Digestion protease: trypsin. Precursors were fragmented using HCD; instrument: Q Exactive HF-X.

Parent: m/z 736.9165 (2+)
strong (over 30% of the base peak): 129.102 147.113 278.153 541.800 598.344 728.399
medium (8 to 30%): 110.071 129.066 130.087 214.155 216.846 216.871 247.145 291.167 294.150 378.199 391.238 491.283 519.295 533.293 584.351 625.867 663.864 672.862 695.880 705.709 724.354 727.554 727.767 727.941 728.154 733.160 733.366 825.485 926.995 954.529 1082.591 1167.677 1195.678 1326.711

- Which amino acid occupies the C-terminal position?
  Lysine, K.

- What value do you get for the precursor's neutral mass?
  Using (m/z − 1.00728) × 2, the mass is 1471.818 Da.

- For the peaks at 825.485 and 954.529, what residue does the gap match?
  The observed gap, 129.044, agrees with the residue mass of glutamate (E), 129.043.

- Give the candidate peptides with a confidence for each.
  KAVQRLEEQLMK, probability 99%

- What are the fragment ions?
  {"y1": 147.113, "y2": 278.153, "y3": 391.238, "y4": 519.295, "y11^2+": 672.862, "b7": 825.485, "b8": 954.529, "b9": 1082.591, "b9^2+": 541.800, "b10": 1195.678, "b10^2+": 598.344, "b11": 1326.711, "b11^2+": 663.864, "y1-H2O": 129.102, "y1-NH3": 130.087, "b9-NH3^2+": 533.293, "a10": 1167.677, "parent-NH3^2+": 728.399}

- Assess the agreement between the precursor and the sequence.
  The calculated m/z is 736.9163, so the error is +0.2 ppm.

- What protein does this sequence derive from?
  DNA topoisomerase 1 (Top1, Q04750), residues 691 to 702 (not unique: other genes encoding it, 1).